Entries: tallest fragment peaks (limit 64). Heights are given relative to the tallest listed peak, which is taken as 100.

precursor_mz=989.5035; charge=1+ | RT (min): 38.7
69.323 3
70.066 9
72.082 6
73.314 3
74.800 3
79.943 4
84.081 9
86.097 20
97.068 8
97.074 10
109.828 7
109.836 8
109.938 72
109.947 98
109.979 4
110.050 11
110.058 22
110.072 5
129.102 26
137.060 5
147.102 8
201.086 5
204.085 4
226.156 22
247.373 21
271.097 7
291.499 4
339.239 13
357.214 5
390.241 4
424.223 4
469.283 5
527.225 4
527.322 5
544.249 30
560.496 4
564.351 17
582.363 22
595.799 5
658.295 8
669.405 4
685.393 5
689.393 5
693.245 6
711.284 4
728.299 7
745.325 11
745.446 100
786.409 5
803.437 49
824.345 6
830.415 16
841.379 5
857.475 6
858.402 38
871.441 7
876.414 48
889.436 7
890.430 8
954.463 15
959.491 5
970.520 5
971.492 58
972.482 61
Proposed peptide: GENSRNSIL - 99%
PTMs: none
Calculated monoisotopic mass: 988.4938 Da
Intensity explained: 31%
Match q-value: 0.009
Organism: Homo sapiens
Precursor neutral mass: 988.496 Da
Residues the ladder does not order: G1-E2, S4-R5
Fragment assignments: imm L/I (86.10), b(5)-NH3 (527.23), b(5) (544.25), b(6) (658.30), y(6) (689.39), b(7)-NH3 (728.30), b(7) (745.33), y(7)-NH3 (786.41), y(7) (803.44), a(8) (830.42), b(8)-NH3 (841.38), b(8) (858.40), prec-H2O (971.49), prec-NH3 (972.48)

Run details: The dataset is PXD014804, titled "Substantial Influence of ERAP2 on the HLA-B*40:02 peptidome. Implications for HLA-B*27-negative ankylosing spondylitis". Sample origin: Homo sapiens. Sample conditions: strain: HMy2.C1R transfected with HLA-B*40:02; material: B lymphoblastoid cells; extract: HLA class I-bound peptides (W6/32 immunoaffinity, acid elution). Digestion enzyme: none used. Instrument used: Q Exactive. Fragmentation used: HCD.